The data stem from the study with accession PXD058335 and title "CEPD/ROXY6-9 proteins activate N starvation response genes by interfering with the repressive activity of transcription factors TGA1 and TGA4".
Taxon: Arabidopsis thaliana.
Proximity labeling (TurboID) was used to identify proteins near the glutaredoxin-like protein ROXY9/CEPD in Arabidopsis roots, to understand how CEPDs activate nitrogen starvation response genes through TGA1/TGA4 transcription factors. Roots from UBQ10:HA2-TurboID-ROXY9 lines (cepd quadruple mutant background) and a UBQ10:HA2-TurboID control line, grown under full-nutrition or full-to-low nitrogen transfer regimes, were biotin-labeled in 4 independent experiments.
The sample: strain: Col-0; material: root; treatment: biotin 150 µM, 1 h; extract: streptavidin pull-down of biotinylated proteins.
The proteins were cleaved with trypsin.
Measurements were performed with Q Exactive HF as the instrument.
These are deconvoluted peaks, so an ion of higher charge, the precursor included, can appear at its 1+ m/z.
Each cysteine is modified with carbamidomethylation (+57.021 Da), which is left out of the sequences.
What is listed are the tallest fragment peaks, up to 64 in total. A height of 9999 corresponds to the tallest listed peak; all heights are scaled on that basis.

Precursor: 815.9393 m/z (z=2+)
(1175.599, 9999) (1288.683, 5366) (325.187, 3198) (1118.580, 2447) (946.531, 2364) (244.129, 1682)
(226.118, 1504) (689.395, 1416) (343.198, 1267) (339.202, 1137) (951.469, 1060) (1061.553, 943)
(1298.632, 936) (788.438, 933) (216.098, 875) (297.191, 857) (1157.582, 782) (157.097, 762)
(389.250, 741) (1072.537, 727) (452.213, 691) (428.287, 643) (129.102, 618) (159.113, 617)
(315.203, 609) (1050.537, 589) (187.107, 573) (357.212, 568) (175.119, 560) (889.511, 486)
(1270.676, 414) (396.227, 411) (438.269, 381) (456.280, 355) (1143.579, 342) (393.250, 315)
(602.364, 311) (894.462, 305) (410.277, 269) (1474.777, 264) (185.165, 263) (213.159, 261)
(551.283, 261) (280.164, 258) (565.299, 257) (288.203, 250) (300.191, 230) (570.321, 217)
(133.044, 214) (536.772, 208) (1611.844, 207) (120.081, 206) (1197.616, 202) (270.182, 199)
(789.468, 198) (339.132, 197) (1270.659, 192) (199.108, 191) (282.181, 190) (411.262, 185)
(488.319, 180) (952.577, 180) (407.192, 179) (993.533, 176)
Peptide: GVSVLGGN[Deamidated]GTVSNVTLR
ID confidence: 0.99
Modifications: deamidation on N8
Molecular formula: C68H119N21O25
Theoretical neutral mass: 1629.8686 Da
Cleavages seen: 14 of 16
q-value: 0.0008
Protein match: AT-hook motif nuclear-localized protein 27 (AHL27, Q9S7C9)
Species: Arabidopsis thaliana
Measured neutral mass: 1629.864 Da
Order not shown by the fragments: G1-V2, T10-V11
Marked peaks: a2 (129.10) | b2 (157.10) | int VS-CO (159.11) | y1 (175.12) | int VL-CO (185.17) | int VS (187.11) | int VL (213.16) | b3-H2O (226.12) | b3 (244.13) | int VLG (270.18) | int SVL-H2O (282.18) | y2 (288.20) | int SVL (300.19) | a4 (315.20) | b4-H2O (325.19) | b4 (343.20) | int SVLG (357.21) | y3 (389.25) | a5 (428.29) | b5-H2O (438.27) | b5 (456.28) | y4 (488.32) | y11-NH3(2+) (551.28) | b7 (570.32) | y5 (602.36) | y6 (689.40) | y8 (889.51) | y9 (946.53) | y10 (1061.55) | y11 (1118.58) | y12-H2O (1157.58) | y12 (1175.60) | y13-H2O (1270.68) | y13 (1288.68) | y15 (1474.78)